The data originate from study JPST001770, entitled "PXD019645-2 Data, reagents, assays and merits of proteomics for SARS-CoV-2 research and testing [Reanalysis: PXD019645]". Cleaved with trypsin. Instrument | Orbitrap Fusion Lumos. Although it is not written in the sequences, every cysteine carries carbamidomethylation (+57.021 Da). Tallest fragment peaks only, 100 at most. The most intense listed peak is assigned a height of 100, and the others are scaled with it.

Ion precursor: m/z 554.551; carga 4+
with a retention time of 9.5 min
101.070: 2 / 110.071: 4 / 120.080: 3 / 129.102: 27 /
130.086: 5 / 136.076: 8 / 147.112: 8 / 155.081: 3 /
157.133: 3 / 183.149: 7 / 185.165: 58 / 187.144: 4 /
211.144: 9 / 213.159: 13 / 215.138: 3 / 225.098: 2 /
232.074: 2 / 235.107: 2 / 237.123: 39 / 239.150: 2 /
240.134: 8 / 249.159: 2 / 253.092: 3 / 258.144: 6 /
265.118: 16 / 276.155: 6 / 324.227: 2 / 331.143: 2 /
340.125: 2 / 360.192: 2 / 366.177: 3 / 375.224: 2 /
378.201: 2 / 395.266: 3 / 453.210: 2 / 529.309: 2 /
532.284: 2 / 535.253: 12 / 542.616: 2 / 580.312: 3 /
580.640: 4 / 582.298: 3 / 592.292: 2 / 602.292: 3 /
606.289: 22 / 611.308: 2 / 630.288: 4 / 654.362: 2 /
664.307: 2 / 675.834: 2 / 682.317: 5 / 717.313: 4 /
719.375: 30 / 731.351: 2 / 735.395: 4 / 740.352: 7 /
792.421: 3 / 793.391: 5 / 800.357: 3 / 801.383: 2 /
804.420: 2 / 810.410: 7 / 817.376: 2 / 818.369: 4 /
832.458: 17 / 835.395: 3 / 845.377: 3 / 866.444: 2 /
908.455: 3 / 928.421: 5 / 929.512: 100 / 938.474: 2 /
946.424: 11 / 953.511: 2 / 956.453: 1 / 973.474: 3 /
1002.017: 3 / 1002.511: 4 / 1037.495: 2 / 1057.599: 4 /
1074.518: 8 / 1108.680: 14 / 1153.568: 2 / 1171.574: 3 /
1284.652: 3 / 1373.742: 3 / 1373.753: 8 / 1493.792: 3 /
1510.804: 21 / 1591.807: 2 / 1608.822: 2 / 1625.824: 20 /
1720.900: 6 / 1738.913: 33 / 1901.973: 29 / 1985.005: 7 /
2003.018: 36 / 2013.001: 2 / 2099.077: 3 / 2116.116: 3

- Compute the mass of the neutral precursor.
  With 1.00728 as the proton mass, (m/z − 1.00728) × 4 = 2214.175 Da.

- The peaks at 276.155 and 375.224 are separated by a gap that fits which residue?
  gap=99.069; residue=valine (V); residue mass=99.068

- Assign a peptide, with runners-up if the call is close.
  VITYLDHSTQKPLIACVEK (prob. 0.99)

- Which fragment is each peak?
  101.070 [imm Q] | 110.071 [imm H] | 129.102 [y1-H2O] | 130.086 [y1-NH3] | 136.076 [imm Y] | 147.112 [y1] | 183.149 [internal-PL-CO] | 185.165 [a2] | 187.144 [internal-IT-CO] | 211.144 [internal-PL] | 213.159 [b2] | 215.138 [internal-IT] | 225.098 [internal-HS] | 232.074 [internal-AC] | 237.123 [internal-TY-CO] | 253.092 [internal-DH] | 258.144 [y2-H2O] | 265.118 [internal-TY] | 276.155 [y2] | 324.227 [internal-PLI] | 331.143 [internal-ACV] | 340.125 [internal-DHS] | 360.192 [y6++] | 366.177 [internal-LDH] | 375.224 [y3] | 378.201 [internal-ITY] | 395.266 [internal-PLIA] | 453.210 [internal-LDHS] | 529.309 [y9++] | 535.253 [y4] | 542.616 [y14+++] | 580.312 [y15+++] | 606.289 [y5] | 654.362 [internal-PLIACV] | 719.375 [y6] | 804.420 [y14-H2O++] | 832.458 [y7] | 929.512 [y8] | 1002.017 [y17++] | 1002.511 [y17++ isotope] | 1057.599 [y9] | 1373.742 [y12] | 1493.792 [y13-NH3] | 1510.804 [y13] | 1608.822 [y14-NH3] | 1625.824 [y14] | 1720.900 [y15-H2O] | 1738.913 [y15] | 1901.973 [y16] | 1985.005 [y17-H2O] | 2003.018 [y17] | 2099.077 [y18-NH3] | 2116.116 [y18]

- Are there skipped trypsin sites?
  The peptide contains none.

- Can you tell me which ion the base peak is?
  The m/z 929.512 peak is y8, meaning the last 8 residues (PLIACVEK), charge 1+.